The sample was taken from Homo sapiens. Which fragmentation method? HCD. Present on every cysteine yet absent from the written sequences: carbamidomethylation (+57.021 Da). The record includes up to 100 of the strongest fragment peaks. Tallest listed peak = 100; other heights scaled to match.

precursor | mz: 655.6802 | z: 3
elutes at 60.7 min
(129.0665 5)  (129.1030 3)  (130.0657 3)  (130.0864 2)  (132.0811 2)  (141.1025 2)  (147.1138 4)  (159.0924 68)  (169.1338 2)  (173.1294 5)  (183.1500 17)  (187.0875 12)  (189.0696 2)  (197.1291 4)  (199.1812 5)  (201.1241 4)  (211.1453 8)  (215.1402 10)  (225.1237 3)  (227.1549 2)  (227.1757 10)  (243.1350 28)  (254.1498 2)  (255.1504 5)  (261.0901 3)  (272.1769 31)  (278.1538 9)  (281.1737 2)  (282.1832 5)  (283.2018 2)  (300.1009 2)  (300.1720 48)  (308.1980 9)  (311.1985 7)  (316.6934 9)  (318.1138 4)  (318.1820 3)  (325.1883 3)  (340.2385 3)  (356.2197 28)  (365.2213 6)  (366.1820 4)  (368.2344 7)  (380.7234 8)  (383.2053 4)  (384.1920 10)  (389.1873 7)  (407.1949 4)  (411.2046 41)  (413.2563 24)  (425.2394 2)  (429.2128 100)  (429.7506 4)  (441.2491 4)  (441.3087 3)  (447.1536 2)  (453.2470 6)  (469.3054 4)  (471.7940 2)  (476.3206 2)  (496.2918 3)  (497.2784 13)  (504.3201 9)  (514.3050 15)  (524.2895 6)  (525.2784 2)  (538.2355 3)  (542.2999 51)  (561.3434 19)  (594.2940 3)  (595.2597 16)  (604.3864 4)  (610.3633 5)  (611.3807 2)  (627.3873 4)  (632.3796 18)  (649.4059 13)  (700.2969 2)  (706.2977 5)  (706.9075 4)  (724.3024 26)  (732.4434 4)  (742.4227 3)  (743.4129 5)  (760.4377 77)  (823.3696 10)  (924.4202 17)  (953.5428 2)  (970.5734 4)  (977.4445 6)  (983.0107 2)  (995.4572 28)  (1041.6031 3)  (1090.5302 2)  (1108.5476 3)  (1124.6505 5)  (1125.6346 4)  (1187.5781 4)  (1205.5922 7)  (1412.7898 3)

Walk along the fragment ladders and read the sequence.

The 3+ precursor ion, m/z 655.6802, has neutral mass 1964.019 Da.

Stepping through the y ions from the C-terminus, beginning from water plus a proton (19.018):
y1 147.1138: +128.0960 = K
y2 278.1538: +131.0400 = M
y3 407.1949: +129.0411 = E
y4 538.2355: +131.0406 = M
y5 595.2597: +57.0242 = G
y6 724.3024: +129.0427 = E
y7 823.3696: +99.0672 = V
y8 924.4202: +101.0506 = T
y9 995.4572: +71.0370 = A
y10 1108.5476: +113.0904 = L/I
y11 1205.5922: +97.0446 = P
What is left from the last y ion to MH+: 759.43 = a gap, left open

b ladder, read from the N-terminal end, beginning with a proton (1.007):
b? 308.1980: +307.1907 = a gap, left open
b? 504.3201: +196.1221 = tentatively P + V, order unknown
b? 561.3434: +57.0233 = G
b? 632.3796: +71.0362 = A
b? 760.4377: +128.0581 = Q
b? 970.5734: +210.1357 = tentatively L/I + P, order unknown
b? 1041.6031: +71.0297 = A

Putting the steps together: {307.1907}{196.1221}GAQPLATVEGMEMK. This is not a full sequence. L = Leu or Ile.

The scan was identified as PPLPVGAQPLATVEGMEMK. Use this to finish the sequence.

Gap 307.1907 -> PPL (307.190)
Gap 196.1221 -> PV (196.121)
The whole peptide comes to 1964.011 Da, against 1964.019 measured.

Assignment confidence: 0.98
Labelled peaks:
mz,ion
129.1030,y1-H2O
130.0864,y1-NH3
147.1138,y1
254.1498,int(PVG)
278.1538,y2
282.1832,int(PLA)
300.1009,int(EGM-H2O)
308.1980,b3
318.1138,int(EGM)
325.1883,int(PVGA)
389.1873,y3-H2O
407.1949,y3
447.1536,int(EGME)
453.2470,int(PVGAQ)
504.3201,b5
538.2355,y4
561.3434,b6
594.2940,y11-H2O++
595.2597,y5
604.3864,a7
632.3796,b7
706.2977,y6-H2O
724.3024,y6
732.4434,a8
742.4227,b8-H2O
743.4129,b8-NH3
760.4377,b8
823.3696,y7
924.4202,y8
953.5428,b10-NH3
970.5734,b10
977.4445,y9-H2O
983.0107,precursor++
995.4572,y9
1041.6031,b11
1090.5302,y10-H2O
1108.5476,y10
1124.6505,b12-H2O
1125.6346,b12-NH3
1187.5781,y11-H2O
1205.5922,y11